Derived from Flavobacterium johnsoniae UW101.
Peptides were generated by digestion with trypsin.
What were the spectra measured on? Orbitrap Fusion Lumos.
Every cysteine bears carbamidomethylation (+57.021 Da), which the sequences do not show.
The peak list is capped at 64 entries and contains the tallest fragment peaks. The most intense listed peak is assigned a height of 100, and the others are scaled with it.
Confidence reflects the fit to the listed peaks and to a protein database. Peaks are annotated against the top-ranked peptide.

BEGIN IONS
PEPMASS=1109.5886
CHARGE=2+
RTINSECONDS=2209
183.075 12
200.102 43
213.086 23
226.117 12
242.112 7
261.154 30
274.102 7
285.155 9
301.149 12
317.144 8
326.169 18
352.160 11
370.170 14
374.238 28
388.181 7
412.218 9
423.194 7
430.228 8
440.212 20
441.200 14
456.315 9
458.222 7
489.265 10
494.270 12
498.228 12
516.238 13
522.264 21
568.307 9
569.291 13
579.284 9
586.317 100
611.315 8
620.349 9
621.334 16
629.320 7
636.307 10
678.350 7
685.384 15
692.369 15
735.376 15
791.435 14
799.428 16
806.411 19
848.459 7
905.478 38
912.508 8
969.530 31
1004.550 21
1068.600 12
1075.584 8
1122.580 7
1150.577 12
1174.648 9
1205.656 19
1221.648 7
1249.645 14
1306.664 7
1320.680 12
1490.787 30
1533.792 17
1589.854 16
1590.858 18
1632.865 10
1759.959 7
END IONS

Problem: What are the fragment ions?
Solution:
- 261.15: y2
- 374.24: y3
- 489.27: y4
- 586.32: y5
- 685.38: y6
- 799.43: y7
- 912.51: y8
- 969.53: y9
- 1068.60: y10
- 1205.66: y11
- 1320.68: y12
- 1490.79: y14
- 1589.85: y15
- 1759.96: y17
- 200.10: b2
- 301.15: b3
- 388.18: b4
- 516.24: b6
- 629.32: b7
- 1150.58: b12
- 1249.65: b13
- 1306.66: b14
- 1533.79: b16
- 1632.87: b17
- 568.31: y5-18
- 569.29: y5-17
- 183.08: b2-17
- 370.17: b4-18
- 498.23: b6-18
- 611.32: b7-18
- 1122.58: a12
- 1221.65: a13
- 213.09: int PD
- 285.16: int GIN
- 317.14: int QTS
- 326.17: int PDL
- 352.16: int DHV
- 423.19: int GIDH
- 440.21: int PDLN
- 1590.86: y15 iso1

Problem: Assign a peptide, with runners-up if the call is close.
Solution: AQTSAGIVGIDHVGINVPDLNK, 99%